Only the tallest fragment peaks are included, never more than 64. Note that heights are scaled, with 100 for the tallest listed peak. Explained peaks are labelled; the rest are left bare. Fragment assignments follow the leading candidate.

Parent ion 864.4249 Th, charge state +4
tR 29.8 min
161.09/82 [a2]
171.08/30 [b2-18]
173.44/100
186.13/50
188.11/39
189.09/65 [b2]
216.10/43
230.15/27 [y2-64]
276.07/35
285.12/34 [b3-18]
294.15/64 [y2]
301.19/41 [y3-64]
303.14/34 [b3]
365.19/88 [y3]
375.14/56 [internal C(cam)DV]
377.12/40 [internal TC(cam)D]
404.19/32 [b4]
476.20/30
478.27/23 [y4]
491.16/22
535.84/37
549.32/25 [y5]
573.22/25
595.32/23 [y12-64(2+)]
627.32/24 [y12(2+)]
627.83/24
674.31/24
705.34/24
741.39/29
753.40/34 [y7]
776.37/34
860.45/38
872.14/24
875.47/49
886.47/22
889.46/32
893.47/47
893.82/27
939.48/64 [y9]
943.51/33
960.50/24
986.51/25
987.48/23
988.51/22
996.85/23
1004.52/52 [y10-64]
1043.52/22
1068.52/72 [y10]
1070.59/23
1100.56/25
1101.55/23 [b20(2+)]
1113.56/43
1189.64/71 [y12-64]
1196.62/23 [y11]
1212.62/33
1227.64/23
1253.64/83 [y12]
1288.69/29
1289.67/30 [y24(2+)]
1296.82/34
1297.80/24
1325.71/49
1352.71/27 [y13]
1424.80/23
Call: TSNTC(cam)DVVLEDC(cam)RIPASALVGKEGEGFAIAM(ox)K
Confidence: 0.90
Calculated monoisotopic mass: 3453.6578 Da | Error: +3.7 ppm | Matched intensity: 49% | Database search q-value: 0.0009 | Protein: Acyl-CoA dehydrogenase, C-terminal domain protein (acdA, D5REL3) | Species: Fusobacterium nucleatum

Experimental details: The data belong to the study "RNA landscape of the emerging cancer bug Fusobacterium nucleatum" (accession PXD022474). Sample origin: Fusobacterium nucleatum subsp. nucleatum ATCC 23726. Recorded for this sample: strain: ATCC 23726. The proteins underwent trypsin digestion. Acquired on Orbitrap Fusion with HCD.